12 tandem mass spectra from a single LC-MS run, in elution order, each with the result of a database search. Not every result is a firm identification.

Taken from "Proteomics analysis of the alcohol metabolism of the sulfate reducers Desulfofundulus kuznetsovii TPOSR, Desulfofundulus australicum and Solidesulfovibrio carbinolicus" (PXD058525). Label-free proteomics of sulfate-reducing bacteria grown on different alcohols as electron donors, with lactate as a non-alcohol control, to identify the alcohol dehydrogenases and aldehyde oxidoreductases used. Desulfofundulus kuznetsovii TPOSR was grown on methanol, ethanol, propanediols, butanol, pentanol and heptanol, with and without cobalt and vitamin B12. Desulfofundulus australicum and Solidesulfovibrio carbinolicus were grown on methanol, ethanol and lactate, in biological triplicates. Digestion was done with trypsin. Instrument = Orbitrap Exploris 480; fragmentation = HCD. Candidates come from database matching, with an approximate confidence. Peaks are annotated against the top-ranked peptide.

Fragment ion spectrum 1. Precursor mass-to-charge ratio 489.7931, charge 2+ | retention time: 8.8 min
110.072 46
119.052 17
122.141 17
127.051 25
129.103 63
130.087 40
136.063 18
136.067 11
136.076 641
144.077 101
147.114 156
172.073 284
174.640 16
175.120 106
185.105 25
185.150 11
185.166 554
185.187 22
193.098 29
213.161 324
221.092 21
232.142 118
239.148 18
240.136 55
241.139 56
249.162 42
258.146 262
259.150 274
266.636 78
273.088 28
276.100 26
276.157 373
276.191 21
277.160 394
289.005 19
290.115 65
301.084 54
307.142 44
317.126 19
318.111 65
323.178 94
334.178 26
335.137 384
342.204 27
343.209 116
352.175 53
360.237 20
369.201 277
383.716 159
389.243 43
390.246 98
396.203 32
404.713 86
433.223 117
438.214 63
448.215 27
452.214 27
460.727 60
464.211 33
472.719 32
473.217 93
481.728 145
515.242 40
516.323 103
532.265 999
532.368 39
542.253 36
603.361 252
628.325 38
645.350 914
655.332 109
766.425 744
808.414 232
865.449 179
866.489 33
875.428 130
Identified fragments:
- 175.120: y_1 +R
- 360.237: y_3 +GK
- 516.323: y_5 +GV
- 603.361: y_6 +S
- 766.425: y_7 +Y
- 383.716: y_7++
- 213.161: b_2 +IV
- 343.209: y_3-NH3
- 185.166: a_2
- 136.076: immonium Y
Sequence: IVYSGVGKR - 0.65
Looks chimeric with: NGYIYHGR [z=2] - b_2 172.073, y_2 232.142, b_3 335.137, y_3 369.201, y_4 532.265, y_5 645.350, y_6 808.414

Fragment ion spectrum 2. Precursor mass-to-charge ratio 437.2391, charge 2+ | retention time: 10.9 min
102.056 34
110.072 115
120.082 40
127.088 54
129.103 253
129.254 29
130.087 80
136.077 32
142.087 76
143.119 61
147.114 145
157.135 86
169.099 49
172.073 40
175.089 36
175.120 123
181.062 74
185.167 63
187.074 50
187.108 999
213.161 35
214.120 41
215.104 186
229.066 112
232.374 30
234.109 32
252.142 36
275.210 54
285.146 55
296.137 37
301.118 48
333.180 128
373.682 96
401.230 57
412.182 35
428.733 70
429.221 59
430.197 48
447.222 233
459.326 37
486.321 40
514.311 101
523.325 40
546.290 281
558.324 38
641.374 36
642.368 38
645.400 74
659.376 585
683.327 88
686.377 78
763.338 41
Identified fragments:
- 147.114: y_1 +K
- 333.180: y_3 +GE
- 447.222: y_4 +N
- 546.290: y_5 +V
- 659.376: y_6 +L
- 215.104: b_2 +DV
- 129.103: y_1-H2O
- 130.087: y_1-NH3
- 430.197: y_4-NH3
- 187.108: a_2
- 172.073: NG internal
- 185.167: VL-CO internal
- 187.074: GE internal
- 213.161: VL internal
- 214.120: VN internal
- 301.118: NGE internal
- 102.056: immonium E
Sequence: DVLVNGEK - 0.95
Molecular formula: C37H64N10O14; Protein match: Uncharacterized protein (C3Y92_01315, A0A4P6HLI5); Order taken from the database: D1-V2, G6-E7

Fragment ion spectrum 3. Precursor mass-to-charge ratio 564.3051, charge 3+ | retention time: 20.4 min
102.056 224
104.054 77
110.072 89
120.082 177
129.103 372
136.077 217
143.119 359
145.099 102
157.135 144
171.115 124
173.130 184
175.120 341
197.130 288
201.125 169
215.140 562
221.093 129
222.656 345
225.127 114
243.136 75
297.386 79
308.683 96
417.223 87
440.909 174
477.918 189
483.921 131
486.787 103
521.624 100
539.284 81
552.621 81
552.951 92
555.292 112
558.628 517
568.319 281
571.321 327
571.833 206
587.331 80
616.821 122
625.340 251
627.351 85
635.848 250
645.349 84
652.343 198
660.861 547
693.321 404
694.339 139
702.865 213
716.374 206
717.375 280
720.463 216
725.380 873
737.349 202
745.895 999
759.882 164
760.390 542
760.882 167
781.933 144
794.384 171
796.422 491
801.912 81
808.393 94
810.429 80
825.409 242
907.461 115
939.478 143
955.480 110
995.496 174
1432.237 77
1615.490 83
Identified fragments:
- 175.120: y_1 +R
- 222.656: y_3++ +LR
- 571.321: y_10++
- 635.848: y_11++ +E
- 717.375: y_12++ +Y
- 745.895: y_13++ +G
- 796.422: y_14++ +T
- 201.125: b_2 +VT
- 173.130: a_2
- 558.628: precursor-NH3+++
- 102.056: immonium E
- 136.077: immonium Y
Sequence: VTGYEGVQGNLELRR - 0.98
Molecular formula: C72H119N23O24; Protein match: PLP-dependent aminotransferase family protein (C3Y92_15435, A0A4P6HNA6); Order taken from the database: G6-E12, L13-R14

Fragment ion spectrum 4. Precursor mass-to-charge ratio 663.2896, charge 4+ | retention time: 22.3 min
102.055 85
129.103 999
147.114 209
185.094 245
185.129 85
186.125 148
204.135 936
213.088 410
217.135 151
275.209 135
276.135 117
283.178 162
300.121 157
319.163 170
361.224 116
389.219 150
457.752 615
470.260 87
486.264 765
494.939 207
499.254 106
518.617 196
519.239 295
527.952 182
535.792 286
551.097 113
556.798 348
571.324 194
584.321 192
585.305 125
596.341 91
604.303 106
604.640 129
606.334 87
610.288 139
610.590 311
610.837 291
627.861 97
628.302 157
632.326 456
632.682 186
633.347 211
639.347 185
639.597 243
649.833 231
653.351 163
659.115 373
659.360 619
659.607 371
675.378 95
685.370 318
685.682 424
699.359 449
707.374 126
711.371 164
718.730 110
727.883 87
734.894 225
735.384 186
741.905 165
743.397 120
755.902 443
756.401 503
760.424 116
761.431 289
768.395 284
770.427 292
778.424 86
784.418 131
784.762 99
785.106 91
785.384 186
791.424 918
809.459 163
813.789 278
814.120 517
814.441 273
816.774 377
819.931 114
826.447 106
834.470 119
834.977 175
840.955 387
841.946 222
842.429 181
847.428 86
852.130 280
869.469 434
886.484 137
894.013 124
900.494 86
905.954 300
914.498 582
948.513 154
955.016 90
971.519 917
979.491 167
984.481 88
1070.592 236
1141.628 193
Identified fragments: no assignments
Sequence: unassigned

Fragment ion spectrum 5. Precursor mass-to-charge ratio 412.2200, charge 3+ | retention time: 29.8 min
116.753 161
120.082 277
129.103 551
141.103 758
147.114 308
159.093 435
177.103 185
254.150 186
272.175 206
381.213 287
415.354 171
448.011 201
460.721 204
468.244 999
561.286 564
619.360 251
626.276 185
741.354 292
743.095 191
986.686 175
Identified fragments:
- 147.114: y_1 +K
- 381.213: y_3 +FS
- 468.244: y_7++
- 561.286: y_8++ +W
- 129.103: y_1-H2O
- 272.175: a_2
- 120.082: immonium F
- 159.093: immonium W
Sequence: LWWRPDFSK - 0.90
Molecular formula: C61H83N15O13; Protein match: 4-amino-4-deoxy-L-arabinose transferase (C3Y92_16225, A0A4P6HN75); Order taken from the database: W3-D6, F7-S8

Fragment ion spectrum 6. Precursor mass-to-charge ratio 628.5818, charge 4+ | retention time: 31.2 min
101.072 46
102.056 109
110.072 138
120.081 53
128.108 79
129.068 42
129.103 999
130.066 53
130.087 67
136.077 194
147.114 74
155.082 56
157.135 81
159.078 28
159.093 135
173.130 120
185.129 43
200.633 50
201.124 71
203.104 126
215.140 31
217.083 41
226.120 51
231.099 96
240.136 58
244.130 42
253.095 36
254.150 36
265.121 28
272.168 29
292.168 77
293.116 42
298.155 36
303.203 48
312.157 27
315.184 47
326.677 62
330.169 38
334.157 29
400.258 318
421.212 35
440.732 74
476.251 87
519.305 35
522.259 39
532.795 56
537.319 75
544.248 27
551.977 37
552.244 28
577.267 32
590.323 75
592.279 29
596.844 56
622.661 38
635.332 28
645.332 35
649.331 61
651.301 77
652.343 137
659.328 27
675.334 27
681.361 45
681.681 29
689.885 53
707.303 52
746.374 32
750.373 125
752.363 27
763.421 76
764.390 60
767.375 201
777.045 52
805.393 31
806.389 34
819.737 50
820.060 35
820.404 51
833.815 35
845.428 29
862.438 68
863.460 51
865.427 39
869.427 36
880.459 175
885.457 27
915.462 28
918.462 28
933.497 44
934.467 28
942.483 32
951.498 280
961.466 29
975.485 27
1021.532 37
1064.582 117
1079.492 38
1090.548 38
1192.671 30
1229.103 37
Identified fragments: no assignments
Sequence: none found

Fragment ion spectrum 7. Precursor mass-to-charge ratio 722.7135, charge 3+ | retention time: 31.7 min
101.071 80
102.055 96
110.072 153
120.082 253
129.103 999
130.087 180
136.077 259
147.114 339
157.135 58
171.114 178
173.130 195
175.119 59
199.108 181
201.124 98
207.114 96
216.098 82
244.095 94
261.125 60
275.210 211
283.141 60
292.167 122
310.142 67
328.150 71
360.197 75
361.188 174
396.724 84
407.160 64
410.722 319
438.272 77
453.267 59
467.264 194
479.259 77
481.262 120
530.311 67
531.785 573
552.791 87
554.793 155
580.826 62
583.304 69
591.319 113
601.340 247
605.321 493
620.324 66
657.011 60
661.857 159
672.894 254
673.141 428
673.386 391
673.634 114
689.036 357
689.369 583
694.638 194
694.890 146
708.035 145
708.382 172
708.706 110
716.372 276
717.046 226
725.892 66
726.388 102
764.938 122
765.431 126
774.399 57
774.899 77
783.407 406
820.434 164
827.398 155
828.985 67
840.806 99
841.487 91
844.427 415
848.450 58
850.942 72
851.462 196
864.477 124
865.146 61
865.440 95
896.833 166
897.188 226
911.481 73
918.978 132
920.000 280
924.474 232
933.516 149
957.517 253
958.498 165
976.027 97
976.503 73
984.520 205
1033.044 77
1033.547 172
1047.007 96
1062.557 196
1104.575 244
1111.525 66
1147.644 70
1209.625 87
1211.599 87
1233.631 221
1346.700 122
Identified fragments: no assignments
Sequence: no confident match

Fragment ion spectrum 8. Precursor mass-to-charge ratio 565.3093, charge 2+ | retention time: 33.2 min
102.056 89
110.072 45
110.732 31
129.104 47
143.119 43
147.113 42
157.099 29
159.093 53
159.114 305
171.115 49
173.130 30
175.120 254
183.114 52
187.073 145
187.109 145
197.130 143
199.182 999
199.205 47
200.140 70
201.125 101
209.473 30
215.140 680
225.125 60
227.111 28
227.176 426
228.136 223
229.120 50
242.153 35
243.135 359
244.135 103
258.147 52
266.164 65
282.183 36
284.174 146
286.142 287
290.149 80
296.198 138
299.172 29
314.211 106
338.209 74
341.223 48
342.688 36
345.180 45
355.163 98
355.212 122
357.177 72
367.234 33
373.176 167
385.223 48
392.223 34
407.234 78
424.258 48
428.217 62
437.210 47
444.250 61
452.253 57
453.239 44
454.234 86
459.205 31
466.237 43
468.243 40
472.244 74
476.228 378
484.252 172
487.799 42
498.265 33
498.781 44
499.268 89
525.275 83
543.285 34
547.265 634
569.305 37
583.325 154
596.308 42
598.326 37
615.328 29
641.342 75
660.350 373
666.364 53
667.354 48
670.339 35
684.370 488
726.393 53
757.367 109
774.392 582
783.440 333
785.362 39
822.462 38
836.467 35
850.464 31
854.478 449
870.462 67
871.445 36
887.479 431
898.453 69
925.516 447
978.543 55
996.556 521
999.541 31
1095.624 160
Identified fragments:
- 175.120: y_1 +R
- 290.149: y_2 +D
- 476.228: y_3 +W
- 547.265: y_4 +A
- 660.350: y_5 +L
- 774.392: y_6 +N
- 887.479: y_7 +L
- 243.135: b_2 +EL
- 459.205: y_3-NH3
- 757.367: y_6-NH3
- 225.125: b_2-H2O
- 338.209: b_3-H2O
- 452.253: b_4-H2O
- 453.239: b_4-NH3
- 822.462: b_7-H2O
- 102.056: a_1
- 215.140: a_2
- 299.172: NLA internal
- 341.223: LLN internal
- 159.093: immonium W
Sequence: ELLNLAWDR - 0.99
Molecular formula: C51H80N14O15; Protein match: 4Fe-4S ferredoxin-type domain-containing protein (C3Y92_14640, A0A4P6HNZ1); Order taken from the database: E1-L2
Looks chimeric with: ILSVGEVAAAVTVEAHK [z=3] - y_1 147.113, b_2 227.176, y_2 284.174, b_3 314.211, y_3 355.212, y_4 484.252, y_5 583.325, y_6 684.370, y_7 783.440, y_8 854.478, y_9 925.516, y_10 996.556, y_11 1095.624

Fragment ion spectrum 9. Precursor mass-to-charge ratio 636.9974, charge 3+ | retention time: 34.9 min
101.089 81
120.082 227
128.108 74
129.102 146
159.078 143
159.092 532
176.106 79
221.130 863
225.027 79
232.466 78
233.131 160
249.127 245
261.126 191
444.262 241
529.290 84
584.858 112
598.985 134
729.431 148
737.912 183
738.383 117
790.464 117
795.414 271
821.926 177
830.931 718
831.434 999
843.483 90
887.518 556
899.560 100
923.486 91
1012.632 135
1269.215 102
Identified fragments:
- 795.414: y_14++
- 830.931: y_15++ +A
- 249.127: b_2 +TF
- 129.102: y_1-H2O
- 821.926: y_15-H2O++
- 221.130: a_2
- 120.082: immonium F
- 831.434: y_15++ isotope
Sequence: TFADALRMGAETFHTLK - 0.60

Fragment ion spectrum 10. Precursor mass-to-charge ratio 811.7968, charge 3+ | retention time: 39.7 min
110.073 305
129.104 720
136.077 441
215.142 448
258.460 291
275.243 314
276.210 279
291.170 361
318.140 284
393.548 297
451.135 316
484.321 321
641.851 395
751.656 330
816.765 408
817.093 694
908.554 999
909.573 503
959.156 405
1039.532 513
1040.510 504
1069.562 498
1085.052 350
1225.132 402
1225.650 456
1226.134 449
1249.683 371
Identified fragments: no assignments
Sequence: unassigned

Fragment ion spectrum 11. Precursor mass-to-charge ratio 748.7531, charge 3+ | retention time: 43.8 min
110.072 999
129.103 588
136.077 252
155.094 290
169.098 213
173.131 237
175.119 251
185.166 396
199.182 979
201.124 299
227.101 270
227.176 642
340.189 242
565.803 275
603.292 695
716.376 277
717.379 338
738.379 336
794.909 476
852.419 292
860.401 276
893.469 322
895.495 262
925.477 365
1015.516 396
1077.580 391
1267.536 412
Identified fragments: no assignments
Sequence: none found

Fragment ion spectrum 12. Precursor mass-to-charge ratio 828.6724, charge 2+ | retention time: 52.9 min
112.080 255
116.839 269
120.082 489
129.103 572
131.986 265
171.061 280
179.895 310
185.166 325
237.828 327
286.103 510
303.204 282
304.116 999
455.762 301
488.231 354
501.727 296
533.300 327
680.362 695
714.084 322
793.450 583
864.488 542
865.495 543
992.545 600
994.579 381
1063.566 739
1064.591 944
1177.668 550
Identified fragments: no assignments
Sequence: not identified
Seems to contain ions of: TSDIAGDGTTTATILAQAIFTEGVK [z=3] - y_3 303.204, b_3 304.116, b_5 488.231, y_6 680.362, y_7 793.450, y_8 864.488, y_9 992.545